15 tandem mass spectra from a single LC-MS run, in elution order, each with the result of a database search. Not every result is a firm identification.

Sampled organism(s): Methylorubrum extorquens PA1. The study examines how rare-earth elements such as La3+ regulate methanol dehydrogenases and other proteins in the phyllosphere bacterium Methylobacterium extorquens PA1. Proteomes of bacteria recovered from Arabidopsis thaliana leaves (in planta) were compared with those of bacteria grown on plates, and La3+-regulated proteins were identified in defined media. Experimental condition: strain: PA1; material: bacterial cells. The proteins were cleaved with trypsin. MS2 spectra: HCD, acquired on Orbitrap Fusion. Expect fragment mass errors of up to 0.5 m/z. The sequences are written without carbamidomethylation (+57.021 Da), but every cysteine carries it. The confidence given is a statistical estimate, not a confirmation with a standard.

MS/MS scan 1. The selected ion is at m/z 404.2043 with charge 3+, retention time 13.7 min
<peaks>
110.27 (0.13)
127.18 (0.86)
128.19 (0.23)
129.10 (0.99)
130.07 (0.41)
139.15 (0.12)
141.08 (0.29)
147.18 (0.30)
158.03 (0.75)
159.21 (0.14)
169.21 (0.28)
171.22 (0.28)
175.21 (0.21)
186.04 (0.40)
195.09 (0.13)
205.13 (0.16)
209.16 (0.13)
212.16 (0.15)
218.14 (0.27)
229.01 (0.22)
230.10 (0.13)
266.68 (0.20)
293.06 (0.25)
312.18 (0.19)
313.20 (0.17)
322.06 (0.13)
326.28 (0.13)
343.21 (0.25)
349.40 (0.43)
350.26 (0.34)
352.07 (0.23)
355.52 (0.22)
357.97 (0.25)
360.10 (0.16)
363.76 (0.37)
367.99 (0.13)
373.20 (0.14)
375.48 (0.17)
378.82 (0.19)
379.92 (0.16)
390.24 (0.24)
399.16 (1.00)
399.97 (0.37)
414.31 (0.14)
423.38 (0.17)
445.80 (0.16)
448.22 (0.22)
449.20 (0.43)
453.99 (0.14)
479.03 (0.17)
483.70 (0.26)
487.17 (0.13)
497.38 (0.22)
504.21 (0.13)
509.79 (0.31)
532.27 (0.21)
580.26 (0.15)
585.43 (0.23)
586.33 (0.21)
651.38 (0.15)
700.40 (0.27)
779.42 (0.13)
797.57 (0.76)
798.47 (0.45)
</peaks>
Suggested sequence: (carb)-NAGKPDHVMAK
Assignment confidence: likely, 75%
Fragment ions: 129.10 [y1-H2O]; 147.18 [y1]; 158.03 [b1]; 212.16 [b2-NH3]; 218.14 [y2]; 229.01 [b2]; 349.40 [y3]; 399.16 [y7++]; 414.31 [b4]; 448.22 [y4]; 497.38 [b9++]; 585.43 [y5]; 700.40 [y6]; 797.57 [y7]; 798.47 [y7 13C]

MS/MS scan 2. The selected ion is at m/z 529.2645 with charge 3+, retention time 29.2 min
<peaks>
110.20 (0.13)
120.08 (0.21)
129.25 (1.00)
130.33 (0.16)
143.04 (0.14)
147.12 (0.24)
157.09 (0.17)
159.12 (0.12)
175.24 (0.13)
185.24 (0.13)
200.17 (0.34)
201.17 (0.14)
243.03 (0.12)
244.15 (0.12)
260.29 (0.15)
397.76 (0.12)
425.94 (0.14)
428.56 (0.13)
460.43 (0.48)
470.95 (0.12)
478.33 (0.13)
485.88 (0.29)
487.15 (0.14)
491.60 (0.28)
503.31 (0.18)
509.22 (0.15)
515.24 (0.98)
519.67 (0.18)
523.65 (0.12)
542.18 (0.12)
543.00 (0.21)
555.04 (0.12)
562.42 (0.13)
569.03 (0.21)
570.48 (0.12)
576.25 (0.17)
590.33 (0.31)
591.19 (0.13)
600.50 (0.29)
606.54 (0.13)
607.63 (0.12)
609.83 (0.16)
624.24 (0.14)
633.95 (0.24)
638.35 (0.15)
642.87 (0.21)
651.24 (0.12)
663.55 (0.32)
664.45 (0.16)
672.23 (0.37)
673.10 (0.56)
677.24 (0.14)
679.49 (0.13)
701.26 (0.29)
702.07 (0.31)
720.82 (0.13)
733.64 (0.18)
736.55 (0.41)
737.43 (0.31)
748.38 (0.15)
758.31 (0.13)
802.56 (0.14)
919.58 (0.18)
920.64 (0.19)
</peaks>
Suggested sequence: unidentified

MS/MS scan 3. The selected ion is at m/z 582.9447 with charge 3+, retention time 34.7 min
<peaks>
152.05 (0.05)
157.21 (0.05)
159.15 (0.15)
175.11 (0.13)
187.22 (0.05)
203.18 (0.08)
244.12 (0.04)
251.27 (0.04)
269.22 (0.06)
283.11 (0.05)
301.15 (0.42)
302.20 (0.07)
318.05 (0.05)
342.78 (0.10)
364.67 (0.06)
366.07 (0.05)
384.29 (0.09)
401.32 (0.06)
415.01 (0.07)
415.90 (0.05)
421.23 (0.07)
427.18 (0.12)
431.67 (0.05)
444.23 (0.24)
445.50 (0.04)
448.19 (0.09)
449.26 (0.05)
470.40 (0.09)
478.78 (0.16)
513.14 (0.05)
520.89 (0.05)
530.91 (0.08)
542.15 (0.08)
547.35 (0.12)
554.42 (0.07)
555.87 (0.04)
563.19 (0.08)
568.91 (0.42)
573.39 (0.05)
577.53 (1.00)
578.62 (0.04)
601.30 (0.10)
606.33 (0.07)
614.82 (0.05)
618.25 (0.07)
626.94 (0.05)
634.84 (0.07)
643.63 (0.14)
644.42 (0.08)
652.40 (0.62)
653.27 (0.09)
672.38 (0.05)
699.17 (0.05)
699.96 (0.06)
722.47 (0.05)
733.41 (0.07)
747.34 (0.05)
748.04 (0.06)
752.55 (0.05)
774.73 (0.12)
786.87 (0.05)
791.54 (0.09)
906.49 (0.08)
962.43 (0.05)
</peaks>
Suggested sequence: (carb)-REDQRIDMEQVER
Assignment confidence: likely, 70%
Fragment ions: 175.11 [y1]; 301.15 [a2]; 364.67 [b5++]; 421.23 [b6++]; 427.18 [b3-NH3]; 444.23 [b3]; 478.78 [b7++]; 652.40 [y10++]; 722.47 [b11++]; 774.73 [y12++]; 786.87 [b12++]; 791.54 [y6]; 906.49 [y7]

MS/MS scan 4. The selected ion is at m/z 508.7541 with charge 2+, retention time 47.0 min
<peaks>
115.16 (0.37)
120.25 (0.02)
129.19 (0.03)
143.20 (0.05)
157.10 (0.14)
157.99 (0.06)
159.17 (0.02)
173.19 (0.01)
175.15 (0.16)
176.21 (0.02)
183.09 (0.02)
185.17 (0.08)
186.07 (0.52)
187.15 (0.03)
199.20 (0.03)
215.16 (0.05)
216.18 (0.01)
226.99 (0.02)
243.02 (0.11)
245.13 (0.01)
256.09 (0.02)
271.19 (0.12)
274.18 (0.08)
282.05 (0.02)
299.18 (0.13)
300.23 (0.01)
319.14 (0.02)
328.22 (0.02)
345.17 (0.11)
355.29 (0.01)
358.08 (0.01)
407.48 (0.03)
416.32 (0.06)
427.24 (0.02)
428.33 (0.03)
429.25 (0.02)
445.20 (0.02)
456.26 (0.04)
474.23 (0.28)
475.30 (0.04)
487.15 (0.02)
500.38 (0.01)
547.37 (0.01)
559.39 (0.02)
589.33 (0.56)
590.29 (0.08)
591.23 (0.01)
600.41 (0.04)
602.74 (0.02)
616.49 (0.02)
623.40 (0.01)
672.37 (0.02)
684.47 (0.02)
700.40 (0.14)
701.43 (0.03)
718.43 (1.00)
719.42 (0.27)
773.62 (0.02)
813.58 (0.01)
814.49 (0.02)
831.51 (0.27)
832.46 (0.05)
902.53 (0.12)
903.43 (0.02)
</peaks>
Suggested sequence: (carb)-AAIEDEAVR
Assignment confidence: probable, 85%
PTMs: carbamylation on the N-terminus
Matched intensity: 81%
Fragment ions: 115.16 [b1]; 157.10 [y1-H2O]; 175.15 [y1]; 186.07 [b2]; 271.19 [a3]; 274.18 [y2]; 299.18 [b3]; 345.17 [y3]; 416.32 [y7++]; 428.33 [b4]; 456.26 [y4-H2O]; 474.23 [y4]; 475.30 [y4 13C]; 589.33 [y5]; 590.29 [y5 13C]; 700.40 [y6-H2O]; 718.43 [y6]; 719.42 [y6 13C]; 831.51 [y7]; 832.46 [y7 13C]; 902.53 [y8]; 903.43 [y8 13C]

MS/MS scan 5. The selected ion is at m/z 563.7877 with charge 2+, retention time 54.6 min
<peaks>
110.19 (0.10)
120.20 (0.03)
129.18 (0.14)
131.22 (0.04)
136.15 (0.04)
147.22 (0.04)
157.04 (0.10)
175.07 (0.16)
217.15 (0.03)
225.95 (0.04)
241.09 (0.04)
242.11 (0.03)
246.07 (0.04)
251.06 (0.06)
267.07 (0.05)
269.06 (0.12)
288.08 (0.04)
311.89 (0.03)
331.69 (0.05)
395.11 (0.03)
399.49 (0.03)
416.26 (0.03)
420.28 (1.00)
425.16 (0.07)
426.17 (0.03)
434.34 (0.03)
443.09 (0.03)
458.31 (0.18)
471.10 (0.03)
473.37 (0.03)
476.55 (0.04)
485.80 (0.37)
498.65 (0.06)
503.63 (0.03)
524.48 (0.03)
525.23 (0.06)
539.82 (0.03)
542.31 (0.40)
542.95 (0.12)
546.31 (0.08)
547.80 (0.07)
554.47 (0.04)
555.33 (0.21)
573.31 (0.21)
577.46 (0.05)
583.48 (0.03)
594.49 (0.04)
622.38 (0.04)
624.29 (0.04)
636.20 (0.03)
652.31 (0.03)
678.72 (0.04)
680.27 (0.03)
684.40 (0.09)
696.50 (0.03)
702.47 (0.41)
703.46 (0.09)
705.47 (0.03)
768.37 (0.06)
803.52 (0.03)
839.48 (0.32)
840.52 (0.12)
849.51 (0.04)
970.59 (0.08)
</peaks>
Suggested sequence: (carb)-LMHEDVAIR
Assignment confidence: probable, 85%
PTMs: carbamylation on the N-terminus
Matched intensity: 58%
Protein match: Small ribosomal subunit protein uS3 (rpsC, A0A1S1P4Z3)
Fragment ions: 110.19 [immonium H]; 129.18 [a1]; 157.04 [b1]; 175.07 [y1]; 420.28 [y7++ or b7++]; 425.16 [b3]; 458.31 [y4]; 485.80 [y8++]; 573.31 [y5]; 684.40 [y6-H2O]; 702.47 [y6]; 703.46 [y6 13C]; 768.37 [b6]; 839.48 [y7]; 840.52 [y7 13C]; 970.59 [y8]

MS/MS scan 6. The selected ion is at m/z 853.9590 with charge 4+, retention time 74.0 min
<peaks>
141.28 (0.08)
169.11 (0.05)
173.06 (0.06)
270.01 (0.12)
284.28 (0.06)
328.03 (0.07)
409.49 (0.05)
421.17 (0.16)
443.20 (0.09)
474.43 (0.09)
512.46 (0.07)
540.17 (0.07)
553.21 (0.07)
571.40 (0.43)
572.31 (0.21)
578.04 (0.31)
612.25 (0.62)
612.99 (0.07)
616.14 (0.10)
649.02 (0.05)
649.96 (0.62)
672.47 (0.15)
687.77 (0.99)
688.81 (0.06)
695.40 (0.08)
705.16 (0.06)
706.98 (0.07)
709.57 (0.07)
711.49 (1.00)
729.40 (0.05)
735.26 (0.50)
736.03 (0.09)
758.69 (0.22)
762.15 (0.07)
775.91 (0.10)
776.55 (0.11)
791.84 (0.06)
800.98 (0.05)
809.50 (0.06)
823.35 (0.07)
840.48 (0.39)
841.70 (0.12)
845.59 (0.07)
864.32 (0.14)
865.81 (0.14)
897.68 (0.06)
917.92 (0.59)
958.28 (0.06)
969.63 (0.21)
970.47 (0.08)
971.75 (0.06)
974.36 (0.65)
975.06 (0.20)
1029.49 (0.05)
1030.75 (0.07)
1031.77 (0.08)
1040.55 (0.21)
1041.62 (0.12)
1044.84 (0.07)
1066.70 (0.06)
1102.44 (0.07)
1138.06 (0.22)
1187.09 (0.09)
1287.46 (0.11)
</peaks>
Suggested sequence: DTPARPPEPPKPAPVPDALLAAAVAEPATPPETK as its M+1 isotope
Assignment confidence: likely, 65%
Fragment ions: 421.17 [y8++]; 474.43 [y4]; 571.40 [y5]; 572.31 [y5 13C]; 612.25 [b18+++]; 649.96 [b19+++]; 672.47 [y6]; 687.77 [b20+++]; 711.49 [b21+++]; 735.26 [b7]; 758.69 [b23+++]; 775.91 [b15++]; 823.35 [y8-NH3]; 840.48 [y8]; 864.32 [b8]; 917.92 [b18++]; 969.63 [y9]; 970.47 [y9 13C]; 974.36 [b19++]; 1029.49 [y21++]; 1030.75 [b20++]; 1040.55 [y10]; 1041.62 [y10 13C]; 1187.09 [b24++]

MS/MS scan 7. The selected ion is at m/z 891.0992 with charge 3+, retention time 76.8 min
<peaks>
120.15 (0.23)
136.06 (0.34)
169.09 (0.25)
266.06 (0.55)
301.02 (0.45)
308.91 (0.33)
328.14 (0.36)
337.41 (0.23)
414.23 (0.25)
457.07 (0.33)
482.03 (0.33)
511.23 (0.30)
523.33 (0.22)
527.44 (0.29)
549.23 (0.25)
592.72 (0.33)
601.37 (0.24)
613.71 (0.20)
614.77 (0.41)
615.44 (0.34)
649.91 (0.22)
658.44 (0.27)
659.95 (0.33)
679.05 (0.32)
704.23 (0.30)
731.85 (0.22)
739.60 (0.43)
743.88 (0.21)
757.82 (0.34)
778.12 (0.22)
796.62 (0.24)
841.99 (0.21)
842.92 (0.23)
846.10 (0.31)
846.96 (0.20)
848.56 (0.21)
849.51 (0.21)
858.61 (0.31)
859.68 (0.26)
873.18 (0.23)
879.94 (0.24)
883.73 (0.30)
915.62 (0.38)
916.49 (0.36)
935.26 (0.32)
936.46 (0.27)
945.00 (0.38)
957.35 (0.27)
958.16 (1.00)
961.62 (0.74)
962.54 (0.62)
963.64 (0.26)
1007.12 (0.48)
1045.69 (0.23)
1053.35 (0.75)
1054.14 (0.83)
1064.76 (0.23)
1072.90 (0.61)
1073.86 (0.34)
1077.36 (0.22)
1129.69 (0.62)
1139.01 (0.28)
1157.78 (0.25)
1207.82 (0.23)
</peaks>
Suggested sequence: DGQLIMVDDERFPLEPGETPQQR as its M+1 isotope
Assignment confidence: unlikely, 30%
Other contenders: DGQLIMVDDERFPLEPGETPQQ(deam)R, unlikely, 20%; DGQLIMVDDERFPLEPGETPQ(deam)QR, unlikely, 15%
Fragment ions (first sequence): 120.15 [immonium F]; 301.02 [b3]; 414.23 [b4]; 511.23 [y4-NH3]; 527.44 [b5]; 658.44 [b6]; 778.12 [y13++]; 842.92 [y14++]; 879.94 [b15++]; 957.35 [b17++ or y16++]; 1007.12 [y17++]; 1072.90 [y18++]

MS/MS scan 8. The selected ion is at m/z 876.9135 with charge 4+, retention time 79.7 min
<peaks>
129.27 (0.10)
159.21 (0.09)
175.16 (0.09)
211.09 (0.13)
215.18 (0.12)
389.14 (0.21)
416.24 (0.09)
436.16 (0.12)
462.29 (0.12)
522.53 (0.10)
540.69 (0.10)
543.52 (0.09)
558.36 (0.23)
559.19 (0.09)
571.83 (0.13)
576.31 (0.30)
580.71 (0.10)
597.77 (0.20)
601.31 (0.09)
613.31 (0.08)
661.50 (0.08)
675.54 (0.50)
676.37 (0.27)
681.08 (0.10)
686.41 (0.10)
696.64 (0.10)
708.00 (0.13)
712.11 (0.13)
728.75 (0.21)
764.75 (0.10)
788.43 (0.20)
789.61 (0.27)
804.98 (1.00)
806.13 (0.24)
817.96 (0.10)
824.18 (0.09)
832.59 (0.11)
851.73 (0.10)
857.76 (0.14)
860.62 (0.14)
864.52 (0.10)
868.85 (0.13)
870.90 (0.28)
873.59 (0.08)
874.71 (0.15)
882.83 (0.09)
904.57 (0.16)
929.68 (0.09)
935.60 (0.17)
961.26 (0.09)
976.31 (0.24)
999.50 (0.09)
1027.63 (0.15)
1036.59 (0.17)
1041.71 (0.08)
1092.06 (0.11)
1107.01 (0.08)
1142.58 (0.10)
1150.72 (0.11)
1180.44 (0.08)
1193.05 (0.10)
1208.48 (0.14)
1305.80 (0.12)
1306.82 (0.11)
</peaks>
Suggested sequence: SVKDIKEQDVYMGDMPLMTDN(deam)GTFIVNGTER
Assignment confidence: possible, 40%
Other contenders: SVKDIKEQ(deam)DVYMGDMPLMTDNGTFIVNGTER, unlikely, 25%
Fragment ions (first sequence): 159.21 [a2]; 175.16 [y1]; 462.29 [y4]; 522.53 [b9++]; 543.52 [b5]; 558.36 [y5-H2O]; 559.19 [y5-H2O 13C]; 571.83 [b10++]; 576.31 [y5]; 675.54 [y6]; 676.37 [y6 13C]; 788.43 [y7]; 804.98 [b14++ or b21+++]; 935.60 [y8]; 1036.59 [y9]; 1107.01 [y29+++]; 1142.58 [b10]; 1208.48 [y11]; 1305.80 [b11]; 1306.82 [b11 13C]

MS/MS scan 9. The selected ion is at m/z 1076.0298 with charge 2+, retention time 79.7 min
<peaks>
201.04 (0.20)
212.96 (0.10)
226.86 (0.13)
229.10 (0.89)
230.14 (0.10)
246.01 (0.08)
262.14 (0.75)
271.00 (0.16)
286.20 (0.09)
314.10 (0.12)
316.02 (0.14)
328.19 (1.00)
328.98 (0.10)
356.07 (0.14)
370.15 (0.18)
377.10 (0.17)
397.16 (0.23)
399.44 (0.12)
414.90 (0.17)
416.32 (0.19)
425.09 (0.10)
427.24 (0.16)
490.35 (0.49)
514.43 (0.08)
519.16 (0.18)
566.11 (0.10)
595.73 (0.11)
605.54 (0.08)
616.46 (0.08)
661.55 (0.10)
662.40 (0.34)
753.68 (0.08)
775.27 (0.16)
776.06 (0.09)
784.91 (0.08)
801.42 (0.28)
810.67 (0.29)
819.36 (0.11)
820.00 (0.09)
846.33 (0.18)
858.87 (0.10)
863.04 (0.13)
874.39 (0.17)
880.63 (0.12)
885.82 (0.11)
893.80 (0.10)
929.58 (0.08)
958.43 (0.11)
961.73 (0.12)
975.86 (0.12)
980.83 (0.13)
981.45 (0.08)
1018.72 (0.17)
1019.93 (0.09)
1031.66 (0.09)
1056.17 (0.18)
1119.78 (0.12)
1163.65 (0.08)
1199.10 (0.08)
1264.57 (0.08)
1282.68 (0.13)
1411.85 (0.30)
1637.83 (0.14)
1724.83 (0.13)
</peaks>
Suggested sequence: VEVVSPEEYTGSVIGDLN(deam)SR
Assignment confidence: confident, 99%
PTMs: deamidation on N18
Matched intensity: 52%
Protein match: Elongation factor G (fusA, A9W4P8)
Fragment ions: 201.04 [a2]; 229.10 [b2]; 262.14 [y2]; 328.19 [b3]; 377.10 [y3]; 427.24 [b4]; 490.35 [y4]; 514.43 [b5]; 662.40 [y6]; 775.27 [y7]; 819.36 [y15++]; 863.04 [y16++]; 874.39 [y8]; 961.73 [y9 or y18++]; 1018.72 [y10]; 1119.78 [y11]; 1264.57 [y12-H2O]; 1282.68 [y12]; 1411.85 [y13]; 1637.83 [y15]; 1724.83 [y16]

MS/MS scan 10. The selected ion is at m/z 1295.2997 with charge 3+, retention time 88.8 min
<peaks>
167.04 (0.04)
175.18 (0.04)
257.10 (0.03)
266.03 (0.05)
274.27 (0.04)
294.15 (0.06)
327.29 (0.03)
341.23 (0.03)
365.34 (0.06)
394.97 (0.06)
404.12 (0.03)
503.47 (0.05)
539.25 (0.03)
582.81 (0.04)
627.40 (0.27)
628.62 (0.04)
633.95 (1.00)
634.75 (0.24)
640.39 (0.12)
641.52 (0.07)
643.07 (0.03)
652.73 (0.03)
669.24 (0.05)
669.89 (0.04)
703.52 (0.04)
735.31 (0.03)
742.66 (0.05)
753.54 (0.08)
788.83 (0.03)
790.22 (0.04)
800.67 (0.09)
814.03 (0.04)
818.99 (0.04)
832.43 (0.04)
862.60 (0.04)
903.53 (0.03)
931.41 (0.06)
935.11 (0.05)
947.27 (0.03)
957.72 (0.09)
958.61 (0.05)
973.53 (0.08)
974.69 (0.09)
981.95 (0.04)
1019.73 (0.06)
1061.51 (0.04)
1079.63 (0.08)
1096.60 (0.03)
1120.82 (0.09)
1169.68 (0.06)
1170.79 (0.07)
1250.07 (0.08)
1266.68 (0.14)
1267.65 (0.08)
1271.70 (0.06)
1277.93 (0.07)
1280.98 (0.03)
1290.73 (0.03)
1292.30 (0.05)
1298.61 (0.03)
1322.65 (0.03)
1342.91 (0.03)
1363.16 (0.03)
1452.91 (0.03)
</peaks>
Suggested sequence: AADTPPAEPAASPIPSAVPSPTGMNFAAPPVACDPGQAVR as its M+1 isotope
Assignment confidence: probable, 90%
PTMs: only the fixed ones
Matched intensity: 49%
Fragment ions: 175.18 [y1]; 274.27 [y2]; 327.29 [y3-H2O]; 341.23 [b4-H2O]; 627.40 [y6]; 633.95 [y12++]; 753.54 [b8]; 832.43 [b9-H2O]; 903.53 [b10-H2O]; 973.53 [y9]; 974.69 [b11-H2O]; 1061.51 [b12-H2O]; 1079.63 [b12]; 1120.82 [y22++]; 1169.68 [y11]; 1266.68 [y12]; 1267.65 [y12 13C]; 1271.70 [b14-H2O]

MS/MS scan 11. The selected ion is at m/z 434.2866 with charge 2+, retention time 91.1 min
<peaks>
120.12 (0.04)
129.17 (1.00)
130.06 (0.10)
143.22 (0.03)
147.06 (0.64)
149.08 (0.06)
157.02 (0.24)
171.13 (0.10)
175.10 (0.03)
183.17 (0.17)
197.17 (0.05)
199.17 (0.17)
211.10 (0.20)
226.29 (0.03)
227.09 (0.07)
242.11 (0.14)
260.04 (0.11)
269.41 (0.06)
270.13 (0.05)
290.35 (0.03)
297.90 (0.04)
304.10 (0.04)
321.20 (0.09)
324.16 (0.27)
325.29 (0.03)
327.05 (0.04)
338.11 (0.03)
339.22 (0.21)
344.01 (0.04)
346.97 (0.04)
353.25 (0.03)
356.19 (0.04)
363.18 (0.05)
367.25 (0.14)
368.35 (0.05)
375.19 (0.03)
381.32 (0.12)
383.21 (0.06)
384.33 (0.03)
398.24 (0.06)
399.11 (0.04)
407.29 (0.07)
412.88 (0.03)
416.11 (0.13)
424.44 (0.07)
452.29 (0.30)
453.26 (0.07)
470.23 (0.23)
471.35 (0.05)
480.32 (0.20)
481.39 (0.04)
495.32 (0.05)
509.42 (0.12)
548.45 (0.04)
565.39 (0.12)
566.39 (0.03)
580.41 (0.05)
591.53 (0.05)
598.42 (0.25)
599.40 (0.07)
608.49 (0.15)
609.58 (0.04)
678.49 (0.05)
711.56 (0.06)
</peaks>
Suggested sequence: (carb)-IIKPILGA
Assignment confidence: probable, 90%
PTMs: carbamylation on the N-terminus
Matched intensity: 46%
Fragment ions: 129.17 [a1]; 147.06 [y2]; 157.02 [b1]; 242.11 [a2 or y3-H2O]; 260.04 [y3]; 270.13 [b2]; 381.32 [b3-NH3]; 398.24 [b3]; 470.23 [y5]; 471.35 [y5 13C]; 495.32 [b4]; 598.42 [y6]; 599.40 [y6 13C]; 608.49 [b5]; 609.58 [b5 13C]; 711.56 [y7]

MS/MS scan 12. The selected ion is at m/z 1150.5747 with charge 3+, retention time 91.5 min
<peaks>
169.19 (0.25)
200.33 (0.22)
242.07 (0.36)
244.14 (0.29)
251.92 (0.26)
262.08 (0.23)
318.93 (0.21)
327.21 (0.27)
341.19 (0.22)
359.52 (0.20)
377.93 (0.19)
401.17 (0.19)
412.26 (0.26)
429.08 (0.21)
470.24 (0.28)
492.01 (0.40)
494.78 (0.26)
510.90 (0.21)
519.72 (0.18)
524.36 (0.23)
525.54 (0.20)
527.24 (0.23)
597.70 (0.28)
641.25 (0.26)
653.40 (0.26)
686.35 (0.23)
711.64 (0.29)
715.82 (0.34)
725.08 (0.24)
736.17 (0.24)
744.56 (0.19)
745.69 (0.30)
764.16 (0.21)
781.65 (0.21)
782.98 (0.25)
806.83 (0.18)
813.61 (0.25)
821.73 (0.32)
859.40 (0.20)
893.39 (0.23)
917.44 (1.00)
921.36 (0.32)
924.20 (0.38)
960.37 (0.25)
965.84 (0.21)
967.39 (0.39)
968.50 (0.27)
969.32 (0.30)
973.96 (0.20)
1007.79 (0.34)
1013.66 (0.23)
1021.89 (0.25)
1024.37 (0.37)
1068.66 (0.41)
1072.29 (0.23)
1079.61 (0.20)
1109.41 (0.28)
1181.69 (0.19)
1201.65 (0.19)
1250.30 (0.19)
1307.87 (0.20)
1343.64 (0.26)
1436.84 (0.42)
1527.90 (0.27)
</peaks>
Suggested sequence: NCHISGGAGIAGVLEPLQANPVIIEDN(deam)CFVGAR
Assignment confidence: possible, 45%
Other contenders: NCHISGGAGIAGVLEPLQANPVIIEDNCFVGAR(cit), unlikely, 10%
Fragment ions (first sequence): 412.26 [b3]; 967.39 [b10]; 968.50 [b10 13C]; 1007.79 [y18++]; 1068.66 [y9]; 1072.29 [y19++]; 1181.69 [y10]; 1307.87 [b14]; 1436.84 [b15]

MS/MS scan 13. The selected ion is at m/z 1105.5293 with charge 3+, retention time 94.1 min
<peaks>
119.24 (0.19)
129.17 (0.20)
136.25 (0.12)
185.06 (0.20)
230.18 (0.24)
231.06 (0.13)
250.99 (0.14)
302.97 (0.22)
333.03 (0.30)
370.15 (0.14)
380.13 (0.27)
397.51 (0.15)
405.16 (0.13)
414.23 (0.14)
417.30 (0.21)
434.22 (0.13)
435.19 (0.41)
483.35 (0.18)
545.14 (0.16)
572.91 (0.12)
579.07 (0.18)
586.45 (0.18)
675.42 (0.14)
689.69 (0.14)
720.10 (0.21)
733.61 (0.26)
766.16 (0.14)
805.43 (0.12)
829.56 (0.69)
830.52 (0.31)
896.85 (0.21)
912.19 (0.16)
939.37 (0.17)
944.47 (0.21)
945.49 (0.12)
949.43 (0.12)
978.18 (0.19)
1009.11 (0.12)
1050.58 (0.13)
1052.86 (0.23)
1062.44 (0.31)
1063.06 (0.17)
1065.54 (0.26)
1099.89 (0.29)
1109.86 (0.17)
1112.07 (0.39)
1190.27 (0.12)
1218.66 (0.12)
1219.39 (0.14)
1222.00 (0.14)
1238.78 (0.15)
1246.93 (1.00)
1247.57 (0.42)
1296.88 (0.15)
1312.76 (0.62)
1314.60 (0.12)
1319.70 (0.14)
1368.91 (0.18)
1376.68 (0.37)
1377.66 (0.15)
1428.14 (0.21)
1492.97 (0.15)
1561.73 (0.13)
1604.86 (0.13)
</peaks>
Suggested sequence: no reliable match

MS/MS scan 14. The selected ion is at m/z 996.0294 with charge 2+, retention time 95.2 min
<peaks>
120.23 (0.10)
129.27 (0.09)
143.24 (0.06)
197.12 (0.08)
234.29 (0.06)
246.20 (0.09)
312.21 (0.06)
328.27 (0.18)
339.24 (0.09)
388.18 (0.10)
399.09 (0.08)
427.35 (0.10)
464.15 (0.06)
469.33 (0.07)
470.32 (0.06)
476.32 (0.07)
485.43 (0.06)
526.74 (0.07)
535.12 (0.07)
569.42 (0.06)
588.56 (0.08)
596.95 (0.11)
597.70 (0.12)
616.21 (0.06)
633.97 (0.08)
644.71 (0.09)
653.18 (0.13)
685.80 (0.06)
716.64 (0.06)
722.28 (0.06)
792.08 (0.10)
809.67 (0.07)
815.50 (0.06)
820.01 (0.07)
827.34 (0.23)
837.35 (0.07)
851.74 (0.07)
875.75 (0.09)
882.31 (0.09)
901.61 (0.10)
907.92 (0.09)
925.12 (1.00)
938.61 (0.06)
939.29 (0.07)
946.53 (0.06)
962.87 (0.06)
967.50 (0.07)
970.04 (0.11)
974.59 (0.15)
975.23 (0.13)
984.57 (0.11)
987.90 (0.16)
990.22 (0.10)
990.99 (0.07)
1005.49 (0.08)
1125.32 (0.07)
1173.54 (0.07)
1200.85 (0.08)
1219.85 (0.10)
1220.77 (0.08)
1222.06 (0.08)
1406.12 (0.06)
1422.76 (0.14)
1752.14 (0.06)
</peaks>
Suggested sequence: (carb)-VPVMVDSSKFEVIEAGLK
Assignment confidence: possible, 40%
Fragment ions: 120.23 [immonium F]; 129.27 [y1-H2O]; 143.24 [b1]; 339.24 [b3]; 388.18 [y4]; 569.42 [b5]; 827.34 [y15++]; 925.12 [y17++]; 987.90 [parent-NH3++]; 1005.49 [y9]; 1422.76 [y13]

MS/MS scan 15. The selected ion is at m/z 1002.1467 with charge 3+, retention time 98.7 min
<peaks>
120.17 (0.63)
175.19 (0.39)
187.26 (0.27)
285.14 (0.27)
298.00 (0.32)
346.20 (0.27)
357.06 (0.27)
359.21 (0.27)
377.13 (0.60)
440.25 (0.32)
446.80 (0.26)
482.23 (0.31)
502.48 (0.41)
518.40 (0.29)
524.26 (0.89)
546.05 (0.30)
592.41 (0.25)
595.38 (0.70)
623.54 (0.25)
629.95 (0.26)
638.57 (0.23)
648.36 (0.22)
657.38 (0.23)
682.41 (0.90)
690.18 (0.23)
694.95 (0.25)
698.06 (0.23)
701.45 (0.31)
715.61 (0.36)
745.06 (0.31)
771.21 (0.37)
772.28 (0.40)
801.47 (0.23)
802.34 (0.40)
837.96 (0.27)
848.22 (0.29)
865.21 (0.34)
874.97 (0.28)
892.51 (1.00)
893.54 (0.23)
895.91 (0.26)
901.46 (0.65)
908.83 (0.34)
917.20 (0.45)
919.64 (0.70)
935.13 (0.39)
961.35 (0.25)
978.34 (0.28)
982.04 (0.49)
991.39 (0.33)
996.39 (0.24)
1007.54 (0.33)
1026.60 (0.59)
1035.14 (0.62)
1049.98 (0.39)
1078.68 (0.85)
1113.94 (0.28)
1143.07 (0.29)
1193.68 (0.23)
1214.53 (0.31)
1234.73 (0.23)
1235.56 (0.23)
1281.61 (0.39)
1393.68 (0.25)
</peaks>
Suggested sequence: MLTQSGTTVP(ox)GSDTAFLSDADPLSAFSDR as its M+1 isotope
Assignment confidence: likely, 65%
Other contenders: M(ox)LTQSGTTVPGSDTAFLSDADPLSAFSDR as its M+1 isotope, unlikely, 20%
Protein match: Two-component system response regulator (regR, A0A1S1NXV5)
Fragment ions (first sequence): 120.17 [immonium F]; 175.19 [y1]; 346.20 [b3]; 359.21 [y3-H2O]; 377.13 [y3]; 446.80 [y8++]; 524.26 [y4]; 595.38 [y5]; 682.41 [y6]; 701.45 [b7-H2O]; 771.21 [y14++]; 848.22 [y16-H2O++]; 892.51 [y8]; 893.54 [y8 13C]; 919.64 [b9]; 1007.54 [y9]; 1078.68 [y10]; 1143.07 [y22++]; 1193.68 [y11 or y23++]; 1393.68 [y13]